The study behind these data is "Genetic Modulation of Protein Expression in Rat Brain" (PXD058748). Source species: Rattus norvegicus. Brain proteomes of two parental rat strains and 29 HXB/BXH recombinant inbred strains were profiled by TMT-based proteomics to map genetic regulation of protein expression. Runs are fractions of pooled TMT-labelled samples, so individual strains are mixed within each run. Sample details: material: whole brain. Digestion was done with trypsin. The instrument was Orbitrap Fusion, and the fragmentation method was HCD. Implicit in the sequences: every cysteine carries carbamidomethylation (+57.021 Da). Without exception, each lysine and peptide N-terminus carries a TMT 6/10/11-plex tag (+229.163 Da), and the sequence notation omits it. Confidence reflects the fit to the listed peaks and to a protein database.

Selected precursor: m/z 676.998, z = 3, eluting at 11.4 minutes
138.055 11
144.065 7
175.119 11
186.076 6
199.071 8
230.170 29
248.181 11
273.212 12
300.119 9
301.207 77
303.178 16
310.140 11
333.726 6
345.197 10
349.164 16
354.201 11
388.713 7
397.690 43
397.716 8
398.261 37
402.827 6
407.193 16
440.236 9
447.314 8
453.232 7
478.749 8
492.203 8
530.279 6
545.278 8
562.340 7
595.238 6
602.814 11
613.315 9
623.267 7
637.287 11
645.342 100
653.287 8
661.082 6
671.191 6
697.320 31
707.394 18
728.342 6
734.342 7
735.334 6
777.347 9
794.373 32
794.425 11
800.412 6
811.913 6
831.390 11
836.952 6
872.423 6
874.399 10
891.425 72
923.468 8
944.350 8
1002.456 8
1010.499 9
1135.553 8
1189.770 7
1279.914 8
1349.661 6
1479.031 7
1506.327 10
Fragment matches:
m/z 175.119: y1
m/z 230.170: cleaved tag
m/z 273.212: a1
m/z 300.119: internal-PDS
m/z 301.207: b1
m/z 303.178: y3
m/z 310.140: internal-PPD
m/z 349.164: y6²⁺
m/z 397.690: y7²⁺
m/z 398.261: b2
m/z 407.193: internal-PPPD
m/z 440.236: y4
m/z 492.203: internal-PPCH
m/z 623.267: internal-PPPDSE
m/z 653.287: y12-NH3²⁺
m/z 697.320: y6
m/z 707.394: b5
m/z 777.347: y7-NH3
m/z 794.373: y7
m/z 794.425: b6
m/z 874.399: y8-NH3
m/z 891.425: y8
m/z 923.468: b7
m/z 1002.456: y9-NH3
m/z 1010.499: b8
Proposed peptide: APPPDSESQPPPCHGAR - 0.99
Monoisotopic mass: 2027.9686 Da; Bond coverage: 12 of 16; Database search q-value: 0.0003; Protein: Ras and Rab interactor 2 (Rin2, A0ABK0LNS3); Organism: Rattus norvegicus; Precursor neutral mass: 2027.972 Da; Order taken from the database: P3-D5, P12-C13, G15-A16